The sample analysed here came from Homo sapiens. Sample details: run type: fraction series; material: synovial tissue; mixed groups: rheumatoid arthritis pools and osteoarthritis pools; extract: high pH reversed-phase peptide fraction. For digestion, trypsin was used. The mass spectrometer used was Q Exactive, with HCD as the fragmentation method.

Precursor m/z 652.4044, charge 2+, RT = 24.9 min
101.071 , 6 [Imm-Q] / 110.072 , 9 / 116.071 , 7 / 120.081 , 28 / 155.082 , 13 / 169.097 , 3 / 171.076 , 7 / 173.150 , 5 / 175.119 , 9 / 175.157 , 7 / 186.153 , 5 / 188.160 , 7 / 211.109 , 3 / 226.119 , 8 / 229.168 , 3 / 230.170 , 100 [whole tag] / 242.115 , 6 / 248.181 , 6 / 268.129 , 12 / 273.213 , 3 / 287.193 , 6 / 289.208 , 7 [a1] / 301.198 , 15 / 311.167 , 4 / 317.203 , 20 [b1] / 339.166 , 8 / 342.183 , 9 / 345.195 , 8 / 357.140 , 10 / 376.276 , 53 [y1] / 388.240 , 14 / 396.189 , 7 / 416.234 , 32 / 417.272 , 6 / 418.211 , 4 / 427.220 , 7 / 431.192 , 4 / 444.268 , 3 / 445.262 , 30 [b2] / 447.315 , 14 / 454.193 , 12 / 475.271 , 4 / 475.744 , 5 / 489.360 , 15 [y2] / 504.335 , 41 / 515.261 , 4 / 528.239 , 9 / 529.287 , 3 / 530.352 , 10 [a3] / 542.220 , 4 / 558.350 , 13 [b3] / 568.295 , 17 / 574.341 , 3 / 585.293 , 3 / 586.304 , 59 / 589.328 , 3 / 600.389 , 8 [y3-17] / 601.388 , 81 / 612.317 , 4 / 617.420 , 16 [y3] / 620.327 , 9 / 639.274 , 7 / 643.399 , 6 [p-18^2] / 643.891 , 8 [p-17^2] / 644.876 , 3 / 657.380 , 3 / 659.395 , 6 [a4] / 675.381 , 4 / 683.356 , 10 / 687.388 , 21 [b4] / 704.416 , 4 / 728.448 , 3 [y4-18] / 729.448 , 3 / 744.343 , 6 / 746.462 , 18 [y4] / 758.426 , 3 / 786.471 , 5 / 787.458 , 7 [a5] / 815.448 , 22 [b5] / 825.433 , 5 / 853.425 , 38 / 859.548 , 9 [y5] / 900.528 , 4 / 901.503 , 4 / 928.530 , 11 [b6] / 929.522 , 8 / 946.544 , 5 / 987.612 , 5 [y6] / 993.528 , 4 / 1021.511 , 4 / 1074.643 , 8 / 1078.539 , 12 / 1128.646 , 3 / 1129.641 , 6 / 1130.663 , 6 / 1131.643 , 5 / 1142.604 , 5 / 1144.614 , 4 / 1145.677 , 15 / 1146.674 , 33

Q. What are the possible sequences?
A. {"[TMT6plex]-SQIEQLK[TMT6plex]": "confident"}

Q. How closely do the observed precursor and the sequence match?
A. By calculation the m/z is 652.4029, which means an error of +2.3 ppm.

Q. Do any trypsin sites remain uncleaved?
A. Count: 0.

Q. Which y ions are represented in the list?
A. y1, y2, y3, y4, y5 and y6.

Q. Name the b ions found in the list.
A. b1, b2, b3, b4, b5 and b6.